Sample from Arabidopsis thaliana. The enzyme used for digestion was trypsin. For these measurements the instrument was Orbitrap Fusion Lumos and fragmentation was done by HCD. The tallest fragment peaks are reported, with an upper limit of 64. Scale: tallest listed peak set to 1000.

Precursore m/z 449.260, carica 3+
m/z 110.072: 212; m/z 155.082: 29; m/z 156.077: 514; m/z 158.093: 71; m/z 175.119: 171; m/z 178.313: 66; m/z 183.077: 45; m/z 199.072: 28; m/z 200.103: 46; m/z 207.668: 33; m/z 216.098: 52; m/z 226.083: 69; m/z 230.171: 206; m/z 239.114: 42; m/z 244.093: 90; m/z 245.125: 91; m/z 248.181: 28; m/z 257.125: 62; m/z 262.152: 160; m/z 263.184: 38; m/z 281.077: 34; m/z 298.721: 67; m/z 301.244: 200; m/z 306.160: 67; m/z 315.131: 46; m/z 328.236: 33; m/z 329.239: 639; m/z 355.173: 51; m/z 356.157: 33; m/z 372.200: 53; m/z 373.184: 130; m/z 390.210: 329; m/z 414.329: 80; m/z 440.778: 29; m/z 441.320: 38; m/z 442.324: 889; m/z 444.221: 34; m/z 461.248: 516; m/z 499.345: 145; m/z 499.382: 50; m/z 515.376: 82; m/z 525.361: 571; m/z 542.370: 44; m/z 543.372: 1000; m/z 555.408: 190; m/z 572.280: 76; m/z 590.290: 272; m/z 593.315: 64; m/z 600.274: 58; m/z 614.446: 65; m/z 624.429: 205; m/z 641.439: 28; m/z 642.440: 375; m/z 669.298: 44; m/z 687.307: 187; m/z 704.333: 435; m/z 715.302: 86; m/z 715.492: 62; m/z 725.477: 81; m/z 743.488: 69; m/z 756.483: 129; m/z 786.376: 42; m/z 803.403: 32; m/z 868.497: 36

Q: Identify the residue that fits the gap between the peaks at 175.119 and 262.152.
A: Between the peaks lies a gap of 87.033, matching serine (S), for which the residue mass is 87.032.

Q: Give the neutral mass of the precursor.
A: It comes to 1344.758 Da, via (m/z − 1.00728) × 3.

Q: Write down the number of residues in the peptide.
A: A total of 10 residues.

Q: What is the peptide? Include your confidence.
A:
  [+229.1629]-VITVNEAQSR	very strong, 99%

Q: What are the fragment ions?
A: 158.093: y1-NH3+, 175.119: y1+, 200.103: int(AQ), 216.098: int(QS), 226.083: int(NE-H2O), 230.171: whole tag, 244.093: int(NE), 245.125: y2-NH3+, 262.152: y2+, 301.244: a1+, 315.131: int(NEA), 329.239: b1+, 372.200: y3-H2O+, 373.184: y3-NH3+, 390.210: y3+, 414.329: a2+, 442.324: b2+, 444.221: y4-NH3+, 461.248: y4+, 515.376: a3+, 525.361: b3-H2O+, 543.372: b3+, 572.280: y5-H2O+, 590.290: y5+, 614.446: a4+, 624.429: b4-H2O+, 642.440: b4+, 687.307: y6-NH3+, 704.333: y6+, 756.483: b5+, 786.376: y7-NH3+, 803.403: y7+, 868.497: b6-NH3+

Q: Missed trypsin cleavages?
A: Zero.

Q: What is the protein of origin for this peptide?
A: Glycine-rich RNA-binding protein 8 (RBG8, Q03251), residues 76 to 85 (other genes whose proteins hold it: 2).